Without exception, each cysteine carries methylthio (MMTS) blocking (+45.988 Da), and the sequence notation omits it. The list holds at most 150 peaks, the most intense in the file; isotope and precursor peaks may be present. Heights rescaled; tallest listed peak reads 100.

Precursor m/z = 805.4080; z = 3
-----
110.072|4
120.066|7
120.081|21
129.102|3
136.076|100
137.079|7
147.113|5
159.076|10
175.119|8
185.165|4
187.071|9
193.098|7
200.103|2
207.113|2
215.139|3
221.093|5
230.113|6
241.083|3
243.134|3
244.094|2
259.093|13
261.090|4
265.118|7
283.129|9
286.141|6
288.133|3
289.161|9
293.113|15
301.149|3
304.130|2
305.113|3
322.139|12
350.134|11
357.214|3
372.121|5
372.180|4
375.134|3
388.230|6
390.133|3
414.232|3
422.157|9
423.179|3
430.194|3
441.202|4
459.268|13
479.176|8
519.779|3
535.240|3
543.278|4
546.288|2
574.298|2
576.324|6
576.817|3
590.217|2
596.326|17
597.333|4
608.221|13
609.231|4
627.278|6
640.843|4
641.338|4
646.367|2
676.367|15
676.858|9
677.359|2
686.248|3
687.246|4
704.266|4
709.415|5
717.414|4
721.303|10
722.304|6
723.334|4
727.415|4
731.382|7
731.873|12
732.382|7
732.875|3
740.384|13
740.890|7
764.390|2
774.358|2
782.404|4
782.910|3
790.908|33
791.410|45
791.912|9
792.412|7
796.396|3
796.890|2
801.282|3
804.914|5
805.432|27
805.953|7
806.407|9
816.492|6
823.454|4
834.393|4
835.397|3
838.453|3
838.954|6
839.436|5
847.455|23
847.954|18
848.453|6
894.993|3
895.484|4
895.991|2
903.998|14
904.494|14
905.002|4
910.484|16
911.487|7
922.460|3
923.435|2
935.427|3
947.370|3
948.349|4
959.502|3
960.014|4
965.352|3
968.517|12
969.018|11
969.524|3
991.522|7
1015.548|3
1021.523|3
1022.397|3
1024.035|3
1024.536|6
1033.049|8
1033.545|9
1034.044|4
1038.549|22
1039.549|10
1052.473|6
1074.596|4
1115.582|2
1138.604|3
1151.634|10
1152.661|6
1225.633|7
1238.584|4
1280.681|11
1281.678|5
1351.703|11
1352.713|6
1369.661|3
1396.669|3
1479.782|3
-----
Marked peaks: 136.076 is imm(Y), 791.410 is y(14)++ 13C, 790.908 is y(14)++, 847.455 is y(15)++, 1038.549 is y(9), 847.954 is y(15)++ 13C, 596.326 is y(5), 910.484 is y(8), 676.367 is y(12)++, 293.113 is YE internal, 903.998 is y(16)++, 904.494 is y(16)++ 13C, 259.093 is EE internal, 608.221 is b(5), 459.268 is y(4), 740.384 is y(13)++, 968.517 is y(17)++, 731.873 is y(13)-NH3++, 322.139 is a(3), 1351.703 is y(12), 350.134 is b(3), 969.018 is y(17)++ 13C, 1280.681 is y(11), 721.303 is b(6), 1151.634 is y(10), 1039.549 is y(9) 13C, 159.076 is a(2), 1033.545 is y(18)++ 13C, 422.157 is YEE internal, 187.071 is b(2), 791.912 is y(14)++ 13C2, 289.161 is y(2), 479.176 is b(4), 175.119 is y(1), 1033.049 is y(18)++, 731.382 is y(13)-H2O++, 911.487 is y(8) 13C, 265.118 is YE-CO internal, 792.412 is y(14)++ 13C3, 740.890 is y(13)++ 13C, 137.079 is imm(Y) 13C, 1352.713 is y(12) 13C, 848.453 is y(15)++ 13C2, 576.324 is y(10)++, 388.230 is y(3), 230.113 is TQ internal, 1024.536 is y(18)-NH3++, 722.304 is b(6) 13C, 838.954 is y(15)-NH3++, 1281.678 is y(11) 13C, 709.415 is y(6), 823.454 is y(7), 640.843 is y(11)++, 372.180 is EEL internal, 960.014 is y(17)-NH3++, 782.404 is y(14)-NH3++, 1034.044 is y(18)++ 13C2, 110.072 is imm(H), 597.333 is y(5) 13C, 905.002 is y(16)++ 13C2, 834.393 is b(7), 895.484 is y(16)-NH3++, 1021.523 is y(9)-NH3, 838.453 is y(15)-H2O++, 1479.782 is y(13), 430.194 is TQAE internal, 215.139 is LT internal, 241.083 is EE-H2O internal, 1024.035 is y(18)-H2O++, 535.240 is YEEL internal, 243.134 is EL internal, 301.149 is TQA internal, 782.910 is y(14)-NH3++ 13C, 414.232 is LTQA internal, 894.993 is y(16)-H2O++, 519.779 is y(9)++, 935.427 is b(8), 969.524 is y(17)++ 13C2, 959.502 is y(17)-H2O++, 835.397 is b(7) 13C, 200.103 is QA internal, 895.991 is y(16)-NH3++ 13C, 590.217 is b(5)-H2O
Sequences that fit: {"DAYEELLTQAEIQSNIHAVNR": "99%"}
Modified residues: none | Formula: C103H164N30O37 | Calculated monoisotopic mass: 2413.1874 Da | Explained intensity: 71% | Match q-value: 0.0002 | Residues whose order the peaks leave open: D1-A2

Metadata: Sample source (organism): Rattus norvegicus. Conditions of this sample: strain: BXH6 recombinant inbred; material: liver; genotype: wild type. Cleaved with trypsin. These are HCD spectra acquired on Orbitrap Exploris 480.